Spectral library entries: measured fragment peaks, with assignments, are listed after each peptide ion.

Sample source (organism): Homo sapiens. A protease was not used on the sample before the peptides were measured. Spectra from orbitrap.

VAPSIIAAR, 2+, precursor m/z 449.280
70.066, 51 (Imm-P) / 72.082, 17 (Imm-V) / 74.061, 3 / 84.045, 2 / 84.081, 2 /
86.097, 20 (Imm-L/I) / 101.071, 2 / 102.056, 2 / 120.081, 6 / 129.103, 4 /
130.050, 2 / 136.076, 2 / 141.102, 4 (int. AP-CO) / 143.118, 13 (a2) / 147.076, 3 /
157.097, 8 (int. PS-CO) / 167.082, 4 (int. PS-H2O) / 169.098, 12 (int. AP) / 171.113, 10 (b2) / 175.120, 8 (y1) /
183.113, 2 (int. SI-H2O) / 185.092, 15 (int. PS) / 201.123, 2 (int. SI) / 246.157, 2 (y2) / 280.166, 6 (int. PSI-H2O) /
298.176, 6 (int. PSI) / 317.193, 8 (y3) / 361.026, 3 / 363.025, 4 / 399.745, 2 (y8++) /
430.279, 23 (y4) / 494.779, 2 / 495.282, 3 / 543.362, 24 (y5) / 616.359, 5 /
617.345, 3 / 630.394, 42 (y6) / 634.370, 5 / 640.378, 3 / 727.449, 100 (y7)
Confidence: almost certain, 99%

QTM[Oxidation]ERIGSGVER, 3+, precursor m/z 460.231
101.070, 5 (a1) / 112.088, 3 (Imm-R-NH3) / 129.103, 4 / 140.071, 6 / 175.120, 17 (y1) /
184.109, 3 / 185.092, 6 / 212.104, 3 (b2-H2O) / 237.124, 5 / 265.120, 3 /
269.126, 3 / 274.146, 3 (y5++) / 291.139, 5 / 304.162, 5 (y2) / 323.139, 3 (b5-NH3++) /
342.112, 5 / 403.232, 5 (y3) / 426.893, 3 / 427.220, 9 / 547.284, 11 (y5) /
604.302, 19 (y6) / 627.255, 4 / 645.268, 6 (b5-NH3) / 677.360, 3 / 717.392, 7 (y7) /
873.494, 21 (y8) / 919.511, 73 / 984.525, 14 (y9-H2O) / 1002.533, 28 (y9) / 1059.557, 7 /
1067.561, 3 / 1085.571, 35 (y10-CH4SO) / 1149.569, 23 (y10) / 1186.620, 17 (y11-CH4SO) / 1250.617, 15 (y11) /
1261.631, 9 / 1296.667, 100 / 1297.650, 5 / 1342.654, 15 / 1360.665, 82
Confidence: almost certain, 99%

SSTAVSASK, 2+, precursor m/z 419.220
60.044, 36 (a1) / 70.066, 23 / 72.082, 23 (Imm-V) / 74.061, 47 (Imm-T) / 84.045, 40 /
84.082, 11 (Imm-K-NH3) / 85.102, 34 / 102.056, 16 / 110.072, 9 / 129.066, 31 /
129.103, 23 (y1-H2O) / 130.087, 9 (y1-NH3) / 141.103, 19 / 141.165, 55 / 145.098, 24 (int. TA-CO) /
147.077, 75 (a2) / 147.112, 15 (y1) / 149.024, 62 / 155.082, 20 (int. TA-H2O) / 157.061, 8 (b2-H2O) /
169.097, 12 / 173.092, 24 (int. TA) / 175.072, 43 (b2) / 175.120, 13 / 234.145, 27 (y2) /
240.097, 9 / 258.110, 24 (b3-H2O) / 305.183, 13 (y3) / 329.145, 9 (b4-H2O) / 335.193, 17 /
392.214, 80 (y4) / 491.284, 96 (y5) / 562.320, 100 (y6) / 572.325, 8 / 645.357, 55 (y7-H2O) /
663.368, 71 (y7) / 669.381, 15 / 714.378, 53 / 750.390, 8 / 766.427, 17
Confidence: almost certain, 99%

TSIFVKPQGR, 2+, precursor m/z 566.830
84.045, 6 (Imm-Q-NH3) / 84.082, 13 (Imm-K-NH3) / 86.097, 63 (Imm-L/I) / 110.072, 21 / 116.071, 6 /
120.081, 15 (Imm-F) / 129.102, 30 / 130.087, 10 / 136.076, 8 / 157.097, 9 /
159.077, 5 / 159.114, 5 / 161.092, 7 (a2) / 175.121, 22 (y1) / 183.113, 4 (int. SI-H2O) /
189.087, 17 (b2) / 201.124, 12 (int. SI) / 203.102, 8 / 209.103, 16 / 217.131, 12 /
272.172, 8 / 284.161, 21 (b3-H2O) / 302.170, 18 (b3) / 428.259, 9 / 449.238, 8 (b4) /
457.253, 62 (y4) / 543.287, 5 / 558.307, 9 (parent-NH3++) / 585.349, 50 (y5) / 672.331, 12 /
684.416, 47 (y6) / 777.466, 17 / 831.486, 97 (y7) / 842.431, 8 / 924.520, 19 /
929.466, 26 / 944.556, 33 (y8) / 995.572, 6 / 1031.599, 18 (y9) / 1132.652, 100 (parent)
Confidence: almost certain, 99%